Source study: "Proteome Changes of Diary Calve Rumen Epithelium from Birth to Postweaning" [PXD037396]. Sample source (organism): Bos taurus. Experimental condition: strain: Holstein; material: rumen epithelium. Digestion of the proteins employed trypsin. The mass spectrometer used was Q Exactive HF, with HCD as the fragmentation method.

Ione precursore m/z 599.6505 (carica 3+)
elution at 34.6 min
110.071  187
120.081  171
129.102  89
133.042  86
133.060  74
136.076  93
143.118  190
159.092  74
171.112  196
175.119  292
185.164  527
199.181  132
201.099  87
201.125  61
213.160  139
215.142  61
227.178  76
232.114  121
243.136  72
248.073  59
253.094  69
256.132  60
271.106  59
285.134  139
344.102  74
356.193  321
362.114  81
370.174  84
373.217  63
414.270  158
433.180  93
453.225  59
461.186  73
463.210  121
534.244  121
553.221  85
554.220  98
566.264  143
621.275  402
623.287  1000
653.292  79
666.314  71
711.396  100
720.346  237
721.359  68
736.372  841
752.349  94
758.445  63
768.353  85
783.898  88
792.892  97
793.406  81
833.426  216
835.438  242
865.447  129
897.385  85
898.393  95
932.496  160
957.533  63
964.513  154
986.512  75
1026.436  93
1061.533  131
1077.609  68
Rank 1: LVEGLSHEVIVSAAC[+57.0215]GR
P(correct): 0.99
Alternative assignments: none found
Elemental formula: C76H129N23O25S | Error: +2.6 ppm | Intensity explained: 33% | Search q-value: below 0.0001 | Protein: Protein RCC2 (RCC2, A6QL85) | Protein's organism: Bos taurus | Observed mass: 1795.930 Da | Order taken from the database: L1-V2, E3-H7, A14-G16
Identified fragments: {"185.164": "a_2", "621.275": "y_6", "175.119": "y_1", "720.346": "y_7", "833.426": "y_8", "110.071": "immonium H", "932.496": "y_9", "964.513": "b_9", "213.160": "b_2", "1061.533": "y_10", "865.447": "b_8", "534.244": "y_5", "463.210": "y_4", "792.892": "y_15++", "783.898": "y_15-H2O++", "133.042": "immonium C(cam)", "1077.609": "b_10"}